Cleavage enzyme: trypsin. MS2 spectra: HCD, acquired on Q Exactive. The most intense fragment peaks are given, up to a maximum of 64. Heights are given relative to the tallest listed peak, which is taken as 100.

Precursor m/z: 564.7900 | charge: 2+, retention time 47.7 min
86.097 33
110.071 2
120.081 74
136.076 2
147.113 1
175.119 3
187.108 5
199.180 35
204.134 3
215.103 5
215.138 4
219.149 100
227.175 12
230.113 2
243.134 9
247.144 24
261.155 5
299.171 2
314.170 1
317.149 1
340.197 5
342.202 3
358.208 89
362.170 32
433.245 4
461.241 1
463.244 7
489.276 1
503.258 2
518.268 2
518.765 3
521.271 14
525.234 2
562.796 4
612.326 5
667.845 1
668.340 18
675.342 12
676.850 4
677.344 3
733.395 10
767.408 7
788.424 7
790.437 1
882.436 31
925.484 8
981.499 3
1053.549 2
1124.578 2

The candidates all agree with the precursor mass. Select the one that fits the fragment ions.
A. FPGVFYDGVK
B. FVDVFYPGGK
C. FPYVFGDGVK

Answer: B
b and y ions matched in the spectrum: 2 for A, 12 for B and 2 for C.

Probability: 99%
Peak assignments:
a2: 219.149
y4: 358.208
immonium F: 120.081
b3: 362.170
y8: 882.436
b2: 247.144
y6: 668.340
y5: 521.271
y7: 767.408
y2-17: 187.108
int(VD): 215.103
y3: 261.155
y4-18: 340.197
a4: 433.245
y9: 981.499
y2: 204.134
int(DVFY): 525.234
immonium Y: 136.076
b4: 461.241
y1: 147.113
int(VDV): 314.170
Probably co-isolated: LILEVAQHLGENTVR (3+), giving y1 175.119, b2 227.175, y4 489.276, y6 675.342, y7 788.424, y8 925.484, y9 1053.549, y10 1124.578